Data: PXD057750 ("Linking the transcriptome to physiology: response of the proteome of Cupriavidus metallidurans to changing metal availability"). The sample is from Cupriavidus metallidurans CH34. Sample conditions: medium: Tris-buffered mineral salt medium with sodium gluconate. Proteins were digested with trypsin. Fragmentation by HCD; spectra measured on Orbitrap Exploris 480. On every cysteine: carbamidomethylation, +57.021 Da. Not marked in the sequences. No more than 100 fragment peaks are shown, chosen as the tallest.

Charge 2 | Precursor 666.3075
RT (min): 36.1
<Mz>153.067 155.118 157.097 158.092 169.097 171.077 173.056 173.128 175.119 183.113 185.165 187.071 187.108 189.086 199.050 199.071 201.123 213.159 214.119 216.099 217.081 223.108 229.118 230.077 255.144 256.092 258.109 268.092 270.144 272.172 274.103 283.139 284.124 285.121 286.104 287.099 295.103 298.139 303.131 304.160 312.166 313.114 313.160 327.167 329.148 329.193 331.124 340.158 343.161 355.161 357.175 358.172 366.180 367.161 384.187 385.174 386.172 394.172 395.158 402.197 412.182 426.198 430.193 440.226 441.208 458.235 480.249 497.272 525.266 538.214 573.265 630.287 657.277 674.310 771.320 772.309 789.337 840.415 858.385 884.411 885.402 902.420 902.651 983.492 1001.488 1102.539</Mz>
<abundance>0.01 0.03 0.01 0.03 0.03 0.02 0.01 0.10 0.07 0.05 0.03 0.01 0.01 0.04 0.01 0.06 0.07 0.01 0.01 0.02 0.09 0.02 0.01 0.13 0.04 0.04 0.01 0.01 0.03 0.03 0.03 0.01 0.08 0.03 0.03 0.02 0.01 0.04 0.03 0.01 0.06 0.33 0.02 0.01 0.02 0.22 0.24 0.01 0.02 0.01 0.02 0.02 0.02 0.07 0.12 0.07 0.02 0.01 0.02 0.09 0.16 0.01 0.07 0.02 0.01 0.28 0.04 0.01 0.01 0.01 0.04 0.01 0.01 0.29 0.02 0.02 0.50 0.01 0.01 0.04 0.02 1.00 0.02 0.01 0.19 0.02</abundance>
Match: GGDTVIDTDEGPR (confident)
Formula: C53H86N16O24
Calculated monoisotopic mass: 1330.6001 Da
Precursor error: +0.3 ppm
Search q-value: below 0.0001
Protein match: Acetyl-CoA acetyltransferase (atoB, Q1LS84)
Position in protein: 211-223
Peak assignments:
* 158.092 = y1-NH3+
* 173.056 = internal GD
* 173.128 = internal TV-CO
* 175.119 = y1+
* 183.113 = internal TV-H2O
* 185.165 = internal VI-CO
* 187.071 = internal EG
* 189.086 = internal DT-CO
* 199.071 = internal DT-H2O
* 201.123 = internal TV
* 213.159 = internal VI
* 217.081 = internal DT
* 229.118 = internal ID
* 230.077 = b3+
* 255.144 = y2-NH3+
* 256.092 = internal GDT-H2O
* 272.172 = y2+
* 274.103 = internal GDT
* 284.124 = internal EGP
* 303.131 = a4+
* 312.166 = y3-NH3+
* 313.114 = b4-H2O+
* 329.148 = y6-NH3++
* 329.193 = y3+
* 331.124 = b4+
* 402.197 = a5+
* 412.182 = b5-H2O+
* 430.193 = b5+
* 440.226 = y4-H2O+
* 441.208 = y4-NH3+
* 458.235 = y4+
* 525.266 = b6-H2O+
* 573.265 = y5+
* 657.277 = y6-NH3+
* 674.310 = y6+
* 771.320 = y7-H2O+
* 772.309 = y7-NH3+
* 789.337 = y7+
* 884.411 = y8-H2O+
* 885.402 = y8-NH3+
* 902.420 = y8+
* 1001.488 = y9+
* 1102.539 = y10+